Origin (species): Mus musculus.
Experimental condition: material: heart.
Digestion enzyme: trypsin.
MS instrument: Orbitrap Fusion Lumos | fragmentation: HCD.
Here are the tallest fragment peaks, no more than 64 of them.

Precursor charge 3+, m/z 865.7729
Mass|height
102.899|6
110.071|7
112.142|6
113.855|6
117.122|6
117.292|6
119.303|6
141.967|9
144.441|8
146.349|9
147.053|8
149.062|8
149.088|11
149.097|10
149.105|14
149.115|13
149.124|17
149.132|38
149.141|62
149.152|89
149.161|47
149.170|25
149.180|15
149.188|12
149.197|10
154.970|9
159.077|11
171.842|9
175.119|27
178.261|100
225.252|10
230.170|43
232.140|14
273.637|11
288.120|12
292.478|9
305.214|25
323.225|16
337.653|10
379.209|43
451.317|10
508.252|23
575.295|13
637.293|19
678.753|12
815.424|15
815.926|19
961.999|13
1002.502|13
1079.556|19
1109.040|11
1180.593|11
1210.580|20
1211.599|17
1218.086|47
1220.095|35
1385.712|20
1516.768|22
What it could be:
1) SAETEK(+304.21)EMANMK(+304.21)EEFGR (confidence 99%)
Modified residues: a TMTpro tag on K6 and a TMTpro tag on K12 | Calculated monoisotopic mass: 2594.2966 Da | Explained intensity: 21% | Order not shown by the fragments: S1-A2, T4-E7, A9-K12
Fragment matches: y_1 +R at 175.119, y_2 +G at 232.140, y_3 +F at 379.209, y_4 +E at 508.252, y_5 +E at 637.293, y_9 at 1385.712, y_10 +M at 1516.768, b_2 +SA at 159.077, b_3 +E at 288.120, b_7 at 1079.556, cleaved tag at 305.214